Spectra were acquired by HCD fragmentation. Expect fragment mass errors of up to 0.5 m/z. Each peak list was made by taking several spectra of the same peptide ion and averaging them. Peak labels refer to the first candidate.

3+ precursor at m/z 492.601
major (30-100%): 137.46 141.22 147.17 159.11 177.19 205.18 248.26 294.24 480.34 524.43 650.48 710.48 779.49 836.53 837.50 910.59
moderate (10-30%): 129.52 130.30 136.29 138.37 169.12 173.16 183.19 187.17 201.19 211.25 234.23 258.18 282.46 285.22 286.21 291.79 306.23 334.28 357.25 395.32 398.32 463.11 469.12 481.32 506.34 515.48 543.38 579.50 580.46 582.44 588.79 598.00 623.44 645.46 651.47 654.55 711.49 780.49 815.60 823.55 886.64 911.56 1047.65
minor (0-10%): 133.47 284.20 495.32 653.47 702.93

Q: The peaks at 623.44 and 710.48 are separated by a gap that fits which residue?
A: Delta = 87.04; match: serine (S) (residue mass 87.03).

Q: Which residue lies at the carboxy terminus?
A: Lysine, K.

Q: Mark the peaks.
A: 147.17 [y1], 248.26 [y2], 395.32 [y3], 623.44 [y5], 710.48 [y6], 823.55 [y7], 910.59 [y8], 1047.65 [y9], 598.00 [y10++], 654.55 [y11++], 702.93 [y12++], 169.12 [b2], 653.47 [b6], 506.34 [y4-H2O], 515.48 [y9-H2O++], 141.22 [a2], 524.43 [y4 or y9++], 711.49 [y6 M+1], 911.56 [y8 M+1]

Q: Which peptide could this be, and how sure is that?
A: APLFHSLSVEFTK (99%)